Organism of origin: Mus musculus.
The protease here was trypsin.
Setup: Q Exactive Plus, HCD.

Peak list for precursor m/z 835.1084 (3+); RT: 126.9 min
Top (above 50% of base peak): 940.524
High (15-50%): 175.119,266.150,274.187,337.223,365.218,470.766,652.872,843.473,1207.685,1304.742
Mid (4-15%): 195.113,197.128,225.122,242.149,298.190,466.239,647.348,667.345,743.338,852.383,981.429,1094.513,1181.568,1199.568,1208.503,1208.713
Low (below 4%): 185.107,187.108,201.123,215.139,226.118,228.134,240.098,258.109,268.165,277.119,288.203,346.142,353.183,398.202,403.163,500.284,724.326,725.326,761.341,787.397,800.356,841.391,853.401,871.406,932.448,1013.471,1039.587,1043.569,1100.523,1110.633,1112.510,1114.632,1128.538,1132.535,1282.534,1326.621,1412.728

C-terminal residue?
R, arginine.

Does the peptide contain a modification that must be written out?
Yes, list oxidation on M7.

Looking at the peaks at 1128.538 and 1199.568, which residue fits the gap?
Observed difference: 71.030. Matching residue: alanine (A). Residue mass: 71.037.

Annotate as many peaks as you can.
{"y1 +R": 175.119, "y2 +V": 274.187, "y4 +PE": 500.284, "y5 +F": 647.348, "y7 +PV": 843.473, "y8 +P": 940.524, "y8++": 470.766, "y9 +V": 1039.587, "y10 +A": 1110.633, "y11 +P": 1207.685, "y12 +P": 1304.742, "y12++": 652.872, "b2 +SV": 187.108, "b8": 761.341, "b12": 1128.538, "b13 +A": 1199.568, "b5-H2O": 398.202, "b8-H2O": 743.338, "b13-H2O": 1181.568, "internal-PP": 195.113, "internal-VP": 197.128, "internal-PQ": 226.118, "internal-APP": 266.150, "internal-PAV": 268.165, "internal-PM[Oxidation]T": 346.142, "internal-PPAV": 365.218, "internal-TGPM[Oxidation]": 403.163, "internal-PPVFPE": 667.345}

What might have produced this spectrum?
SVATGPM[Oxidation]TPQAAAPPAVPPVFPEVR [99%]

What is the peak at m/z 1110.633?
Ion y10 is the peak at m/z 1110.633: the last 10 residues (AVPPVFPEVR), charge 1+.

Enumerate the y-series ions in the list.
y1, y2, y4, y5, y7, y8, y9, y10, y11 and y12.

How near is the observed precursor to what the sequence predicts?
The mass error is +3.7 ppm, as the calculated m/z is 835.1053.

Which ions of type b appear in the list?
b2, b8, b12 and b13.